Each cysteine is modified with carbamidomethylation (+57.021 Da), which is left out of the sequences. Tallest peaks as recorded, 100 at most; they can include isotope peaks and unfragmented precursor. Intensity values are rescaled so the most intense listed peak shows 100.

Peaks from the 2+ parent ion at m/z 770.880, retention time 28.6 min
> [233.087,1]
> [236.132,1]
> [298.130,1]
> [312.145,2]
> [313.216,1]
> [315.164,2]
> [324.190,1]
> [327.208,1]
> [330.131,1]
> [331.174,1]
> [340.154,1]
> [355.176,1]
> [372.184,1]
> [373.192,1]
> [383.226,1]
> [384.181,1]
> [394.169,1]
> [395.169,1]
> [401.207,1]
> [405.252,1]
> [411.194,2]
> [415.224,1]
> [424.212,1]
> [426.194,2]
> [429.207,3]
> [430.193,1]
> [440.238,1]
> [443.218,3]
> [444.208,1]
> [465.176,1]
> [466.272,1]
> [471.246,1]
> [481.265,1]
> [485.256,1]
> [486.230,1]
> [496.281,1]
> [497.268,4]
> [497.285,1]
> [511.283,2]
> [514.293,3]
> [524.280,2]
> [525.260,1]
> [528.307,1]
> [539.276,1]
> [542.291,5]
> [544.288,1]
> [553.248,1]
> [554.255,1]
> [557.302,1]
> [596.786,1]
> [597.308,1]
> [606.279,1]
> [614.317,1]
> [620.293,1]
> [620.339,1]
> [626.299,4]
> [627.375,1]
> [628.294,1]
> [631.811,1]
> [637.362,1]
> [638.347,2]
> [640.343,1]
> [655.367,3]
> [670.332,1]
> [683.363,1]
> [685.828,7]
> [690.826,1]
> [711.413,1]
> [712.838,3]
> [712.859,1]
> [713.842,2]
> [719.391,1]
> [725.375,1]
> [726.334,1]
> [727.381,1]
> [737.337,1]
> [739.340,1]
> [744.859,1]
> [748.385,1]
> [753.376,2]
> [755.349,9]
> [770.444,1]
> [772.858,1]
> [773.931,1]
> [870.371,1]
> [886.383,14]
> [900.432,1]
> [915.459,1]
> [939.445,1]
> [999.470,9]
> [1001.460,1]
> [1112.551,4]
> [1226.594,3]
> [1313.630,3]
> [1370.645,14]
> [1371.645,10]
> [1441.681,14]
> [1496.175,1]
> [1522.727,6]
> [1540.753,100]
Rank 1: VAGSNLLMECYKR
Confidence: confident, 99%
Theoretical neutral mass: 1539.7538 Da
Share of listed intensity explained: 78%
Cleavages seen: 10 of 12
Residues the ladder does not order: Y11-R13
Identified fragments:
b4	315.16
internal GSNL	372.18
internal GSNL M+1	373.19
b5-H2O	411.19
b5	429.21
y3	466.27
a6	514.29
b6-H2O	524.28
b6-NH3	525.26
b6	542.29
y4	626.30
a7	627.38
b7-H2O	637.36
b7-NH3	638.35
b7	655.37
y11²⁺	685.83
y12-NH3²⁺	712.84
y5-H2O	737.34
y5	755.35
y6	886.38
b9	915.46
y7	999.47
y8	1112.55
y9	1226.59
y10	1313.63
y11	1370.65
y11 M+1	1371.65
y12	1441.68
precursor	1540.75

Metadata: Cleavage enzyme: trypsin.